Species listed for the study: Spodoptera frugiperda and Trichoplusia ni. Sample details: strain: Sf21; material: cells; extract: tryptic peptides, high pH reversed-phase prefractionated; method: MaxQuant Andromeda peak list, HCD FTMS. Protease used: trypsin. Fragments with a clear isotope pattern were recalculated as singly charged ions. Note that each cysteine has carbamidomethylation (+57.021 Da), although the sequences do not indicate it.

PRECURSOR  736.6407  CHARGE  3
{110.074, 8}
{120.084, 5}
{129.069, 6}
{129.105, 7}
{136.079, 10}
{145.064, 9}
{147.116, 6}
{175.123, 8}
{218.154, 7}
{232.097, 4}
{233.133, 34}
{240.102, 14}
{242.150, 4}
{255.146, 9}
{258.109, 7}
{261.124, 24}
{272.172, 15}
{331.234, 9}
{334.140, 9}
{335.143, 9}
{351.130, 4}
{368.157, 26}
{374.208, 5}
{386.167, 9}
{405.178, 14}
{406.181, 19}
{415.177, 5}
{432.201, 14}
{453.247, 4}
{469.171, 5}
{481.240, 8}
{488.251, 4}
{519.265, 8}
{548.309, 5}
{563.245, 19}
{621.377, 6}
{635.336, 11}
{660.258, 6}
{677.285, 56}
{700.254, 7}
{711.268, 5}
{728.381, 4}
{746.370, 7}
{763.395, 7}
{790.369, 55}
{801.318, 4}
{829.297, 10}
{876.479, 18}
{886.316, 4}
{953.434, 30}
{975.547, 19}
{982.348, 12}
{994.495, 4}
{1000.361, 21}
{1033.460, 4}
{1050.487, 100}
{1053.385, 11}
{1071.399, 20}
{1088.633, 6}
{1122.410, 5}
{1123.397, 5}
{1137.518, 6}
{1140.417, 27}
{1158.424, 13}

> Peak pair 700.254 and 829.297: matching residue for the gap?
The difference is 129.043, which corresponds to glutamate (E), residue mass 129.043.

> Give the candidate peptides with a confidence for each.
SGSESDHEGNASPYLNMCPR [99%]

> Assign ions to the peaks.
255.146: y2-17, 261.124: int PY, 272.172: y2, 374.208: int PYL, 415.177: y3-17, 432.201: y3, 469.171: int ESDH, 488.251: int PYLN, 563.245: y4, 660.258: y5-17, 677.285: y5, 700.254: b7, 790.369: y6, 829.297: b8, 886.316: b9, 953.434: y7, 982.348: b10-18, 1000.361: b10, 1033.460: y8-17, 1050.487: y8, 1053.385: b11-18, 1071.399: b11, 1137.518: y9, 1140.417: b12-18, 1158.424: b12